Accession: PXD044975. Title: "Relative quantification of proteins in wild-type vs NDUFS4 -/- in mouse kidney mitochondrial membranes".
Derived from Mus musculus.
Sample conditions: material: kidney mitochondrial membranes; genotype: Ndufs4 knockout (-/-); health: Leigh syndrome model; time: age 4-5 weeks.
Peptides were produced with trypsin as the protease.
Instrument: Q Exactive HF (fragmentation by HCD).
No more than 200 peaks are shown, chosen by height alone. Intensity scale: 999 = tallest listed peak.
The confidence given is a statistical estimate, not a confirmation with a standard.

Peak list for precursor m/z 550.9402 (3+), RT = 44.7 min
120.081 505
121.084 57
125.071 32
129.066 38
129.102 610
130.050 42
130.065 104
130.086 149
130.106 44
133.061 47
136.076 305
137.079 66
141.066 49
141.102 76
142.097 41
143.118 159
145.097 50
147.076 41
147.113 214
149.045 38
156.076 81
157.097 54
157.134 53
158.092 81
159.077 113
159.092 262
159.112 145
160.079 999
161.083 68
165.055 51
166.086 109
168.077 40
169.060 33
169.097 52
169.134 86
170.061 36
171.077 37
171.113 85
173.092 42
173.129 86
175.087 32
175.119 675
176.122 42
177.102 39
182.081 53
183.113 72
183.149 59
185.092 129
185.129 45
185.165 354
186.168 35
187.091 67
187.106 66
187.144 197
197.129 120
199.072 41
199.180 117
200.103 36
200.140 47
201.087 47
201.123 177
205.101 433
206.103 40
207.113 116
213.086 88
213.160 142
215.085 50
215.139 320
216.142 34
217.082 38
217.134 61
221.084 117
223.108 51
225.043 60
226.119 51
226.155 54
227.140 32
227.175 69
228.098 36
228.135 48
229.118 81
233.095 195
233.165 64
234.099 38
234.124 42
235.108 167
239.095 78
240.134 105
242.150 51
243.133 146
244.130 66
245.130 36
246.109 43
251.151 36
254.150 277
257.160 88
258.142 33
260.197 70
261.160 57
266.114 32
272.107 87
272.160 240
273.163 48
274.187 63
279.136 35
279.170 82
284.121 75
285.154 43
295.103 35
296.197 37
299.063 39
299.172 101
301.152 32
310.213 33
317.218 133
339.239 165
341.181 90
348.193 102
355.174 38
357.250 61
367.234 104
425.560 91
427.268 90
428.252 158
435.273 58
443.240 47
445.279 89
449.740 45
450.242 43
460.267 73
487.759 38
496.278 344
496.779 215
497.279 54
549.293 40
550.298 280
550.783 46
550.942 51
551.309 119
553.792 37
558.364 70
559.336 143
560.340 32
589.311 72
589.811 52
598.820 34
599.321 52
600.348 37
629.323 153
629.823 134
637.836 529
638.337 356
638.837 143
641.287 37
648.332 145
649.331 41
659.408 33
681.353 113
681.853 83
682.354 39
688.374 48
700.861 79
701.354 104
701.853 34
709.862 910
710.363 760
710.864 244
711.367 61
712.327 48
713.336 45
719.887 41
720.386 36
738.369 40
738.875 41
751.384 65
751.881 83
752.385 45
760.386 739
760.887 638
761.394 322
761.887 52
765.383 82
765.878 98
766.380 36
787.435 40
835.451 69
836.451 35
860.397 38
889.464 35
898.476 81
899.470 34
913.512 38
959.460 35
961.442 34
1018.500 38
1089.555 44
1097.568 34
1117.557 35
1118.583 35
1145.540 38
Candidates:
1) MTGSPADRFEVWVR: high, 99%
Modifications: none
Chemical formula: C73H111N21O21S
Precursor mass error: +0.2 ppm
Share of listed intensity explained: 43%
Neutral mass: 1649.799 Da
Order not shown by the fragments: none
Marked peaks:
| m/z | ion |
|---|---|
| 120.081 | imm(F) |
| 121.084 | imm(F) 13C |
| 158.092 | y1-NH3 |
| 159.092 | imm(W) |
| 175.119 | y1 |
| 176.122 | y1 13C |
| 205.101 | a2 |
| 206.103 | a2 13C |
| 215.085 | b2-H2O |
| 228.098 | TGS-H2O internal |
| 233.095 | b2 |
| 234.099 | b2 13C |
| 246.109 | TGS internal |
| 257.160 | y2-NH3 |
| 272.107 | b3-H2O |
| 274.187 | y2 |
| 443.240 | y3-NH3 |
| 460.267 | y3 |
| 487.759 | y7-NH3 2+ |
| 496.278 | y7 2+ |
| 496.779 | y7 2+ 13C |
| 497.279 | y7 2+ 13C2 |
| 550.942 | precursor 3+ |
| 553.792 | y8 2+ |
| 559.336 | y4 |
| 560.340 | y4 13C |
| 589.311 | y9 2+ |
| 589.811 | y9 2+ 13C |
| 629.323 | y10-NH3 2+ |
| 629.823 | y10-NH3 2+ 13C |
| 637.836 | y10 2+ |
| 638.337 | y10 2+ 13C |
| 638.837 | y10 2+ 13C2 |
| 681.353 | y11 2+ |
| 681.853 | y11 2+ 13C |
| 682.354 | y11 2+ 13C2 |
| 688.374 | y5 |
| 700.861 | y12-H2O 2+ |
| 701.354 | y12-NH3 2+ |
| 701.853 | y12-NH3 2+ 13C |
| 709.862 | y12 2+ |
| 710.363 | y12 2+ 13C |
| 710.864 | y12 2+ 13C2 |
| 711.367 | y12 2+ 13C3 |
| 751.384 | y13-H2O 2+ |
| 751.881 | y13-H2O 2+ 13C |
| 752.385 | y13-H2O 2+ 13C2 |
| 760.386 | y13 2+ |
| 760.887 | y13 2+ 13C |
| 761.394 | y13 2+ 13C2 |
| 835.451 | y6 |
| 836.451 | y6 13C |
| 1089.555 | y8-NH3 |